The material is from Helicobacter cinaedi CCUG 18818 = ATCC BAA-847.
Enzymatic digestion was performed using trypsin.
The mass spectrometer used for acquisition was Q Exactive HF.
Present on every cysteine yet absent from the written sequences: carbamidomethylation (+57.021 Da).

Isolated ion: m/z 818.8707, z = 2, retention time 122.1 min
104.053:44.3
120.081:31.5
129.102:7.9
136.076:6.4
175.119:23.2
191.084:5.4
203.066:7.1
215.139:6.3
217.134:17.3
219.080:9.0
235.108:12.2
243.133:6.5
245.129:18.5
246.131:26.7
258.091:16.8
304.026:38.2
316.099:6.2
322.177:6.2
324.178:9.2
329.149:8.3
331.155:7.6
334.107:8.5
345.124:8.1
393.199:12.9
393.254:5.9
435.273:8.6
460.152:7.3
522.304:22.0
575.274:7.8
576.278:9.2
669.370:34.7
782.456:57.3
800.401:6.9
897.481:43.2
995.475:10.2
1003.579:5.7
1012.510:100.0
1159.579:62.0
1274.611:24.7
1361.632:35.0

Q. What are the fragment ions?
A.
| m/z | ion |
|---|---|
| 175.119 | y1 |
| 435.273 | y3 |
| 522.304 | y4 |
| 669.370 | y5 |
| 782.456 | y6 |
| 897.481 | y7 |
| 1012.510 | y8 |
| 1159.579 | y9 |
| 1274.611 | y10 |
| 1361.632 | y11 |
| 995.475 | y8-NH3 |
| 258.091 | b3-H2O |
| 345.124 | b4-H2O |
| 460.152 | b5-H2O |
| 191.084 | internal-SM-CO |
| 203.066 | internal-SD |
| 219.080 | internal-SM |
| 235.108 | internal-FS |
| 334.107 | internal-MSD |
| 104.053 | immonium M |
| 120.081 | immonium F |

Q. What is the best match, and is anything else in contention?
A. GSMSDFN[Deamidated]DIFSFIR
Conf.: 99%
Not ruled out: none

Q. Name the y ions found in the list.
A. y1, y3, y4, y5, y6, y7, y8, y9, y10 and y11.